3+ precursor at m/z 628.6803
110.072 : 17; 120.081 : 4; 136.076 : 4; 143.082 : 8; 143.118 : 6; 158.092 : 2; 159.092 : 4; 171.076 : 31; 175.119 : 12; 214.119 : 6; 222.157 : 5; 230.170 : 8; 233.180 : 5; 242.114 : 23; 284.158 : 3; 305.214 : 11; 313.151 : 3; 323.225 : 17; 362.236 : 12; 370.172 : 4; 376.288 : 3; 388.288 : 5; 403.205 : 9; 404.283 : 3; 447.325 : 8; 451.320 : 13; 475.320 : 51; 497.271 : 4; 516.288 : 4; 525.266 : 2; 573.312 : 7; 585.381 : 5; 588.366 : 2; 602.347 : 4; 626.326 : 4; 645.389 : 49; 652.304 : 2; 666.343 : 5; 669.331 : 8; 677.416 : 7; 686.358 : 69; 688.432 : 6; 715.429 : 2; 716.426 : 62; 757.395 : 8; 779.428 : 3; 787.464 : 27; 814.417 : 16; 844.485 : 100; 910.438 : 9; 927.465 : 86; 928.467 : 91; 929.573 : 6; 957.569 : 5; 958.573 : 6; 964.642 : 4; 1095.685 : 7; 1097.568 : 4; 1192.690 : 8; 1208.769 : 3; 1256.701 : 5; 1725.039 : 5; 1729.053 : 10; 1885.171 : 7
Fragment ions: b7 (844.485), y10+i (928.467), y10 (927.465), y7 (686.358), b5 (716.426), b2 (475.320), b4 (645.389), internal P[+15.9949]G (171.076), b6 (787.464), internal P[+15.9949]GA (242.114), y9 (814.417), b1 (362.236), y1 (175.119), intact tag (305.214), y10-NH3 (910.438), y4 (403.205), y8 (757.395), a2 (447.325), internal AA (143.082), y7-NH3 (669.331), y6 (573.312), a5 (688.432), a8 (929.573), b8 (957.569), internal P[+15.9949]GAAG (370.172), y12 (1097.568), y5 (516.288), internal LP[+15.9949]G (284.158), internal P[+15.9949]GAA (313.151), b3 (588.366), internal P[+15.9949]GAP[+15.9949]GL (525.266), y1-NH3 (158.092)
Proposed peptide: [+304.2071]-GLP[+15.9949]GAAGIP[+15.9949]GAP[+15.9949]GLGGNR, 0.90
Mods: a TMTpro tag on the N-terminus, oxidation on P3, oxidation on P9 and oxidation on P12; Molecular formula: C74[13C]7H135N23[15N]2O26; Precursor error: +0.3 ppm; Cleavages seen: 15 of 17; Protein's organism: Python bivittatus

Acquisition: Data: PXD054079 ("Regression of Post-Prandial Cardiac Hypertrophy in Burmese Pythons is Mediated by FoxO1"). Sample species: Python bivittatus. Ventricle lysed in SDS buffer, reduced/alkylated, SP3 digestion with Lys-C/trypsin, TMTpro 16-plex labelling, high-pH reversed-phase fractionation into 12 fractions, nano C18 LC on Q Exactive HF-X, HCD MS2 data-dependent top-15. Proteolytic enzyme: trypsin. Acquisition was done on Q Exactive HF-X. Fragment m/z values are singly charged equivalents where a charge could be assigned, and as recorded otherwise.